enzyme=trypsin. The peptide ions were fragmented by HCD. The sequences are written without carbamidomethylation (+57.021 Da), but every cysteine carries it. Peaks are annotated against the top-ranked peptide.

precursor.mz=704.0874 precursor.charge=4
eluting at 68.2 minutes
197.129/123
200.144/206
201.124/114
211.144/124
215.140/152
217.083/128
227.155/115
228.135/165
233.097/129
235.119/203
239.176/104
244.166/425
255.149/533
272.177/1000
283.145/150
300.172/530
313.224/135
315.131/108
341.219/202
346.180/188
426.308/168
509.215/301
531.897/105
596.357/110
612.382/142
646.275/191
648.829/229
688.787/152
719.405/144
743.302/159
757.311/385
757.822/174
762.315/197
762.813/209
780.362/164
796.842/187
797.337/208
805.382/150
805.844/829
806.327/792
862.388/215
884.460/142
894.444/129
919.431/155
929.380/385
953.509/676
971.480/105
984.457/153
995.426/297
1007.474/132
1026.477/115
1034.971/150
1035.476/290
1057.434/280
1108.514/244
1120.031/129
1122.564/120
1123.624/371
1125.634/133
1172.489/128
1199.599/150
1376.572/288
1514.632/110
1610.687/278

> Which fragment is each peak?
509.215 (y(4)), 646.275 (y(5) +H), 929.380 (y(8) +GPE), 1057.434 (y(10) +GA), 1172.489 (y(11) +D), 1376.572 (y(13) +GF), 688.787 (y(13)²⁺), 757.311 (y(14)²⁺ +H), 1610.687 (y(15) +P), 805.844 (y(15)²⁺), 862.388 (y(16)²⁺ +L), 984.457 (y(18)²⁺ +ML), 1034.971 (y(19)²⁺ +T), 1120.031 (y(21)²⁺ +GL), 300.172 (b(2) +WL), 971.480 (b(19)²⁺), 315.131 (y(5)-NH3²⁺), 796.842 (y(15)-H2O²⁺), 797.337 (y(15)-NH3²⁺), 1026.477 (y(19)-NH3²⁺), 272.177 (a(2)), 197.129 (internal LT-H2O), 211.144 (internal LP), 215.140 (internal LT), 233.097 (internal TM), 235.119 (internal PH), 346.180 (internal LTM), 1035.476 (y(19)²⁺ iso1)

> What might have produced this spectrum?
#1 WLTSSGLTMLLPHGFDGAGPEHSSCR 0.99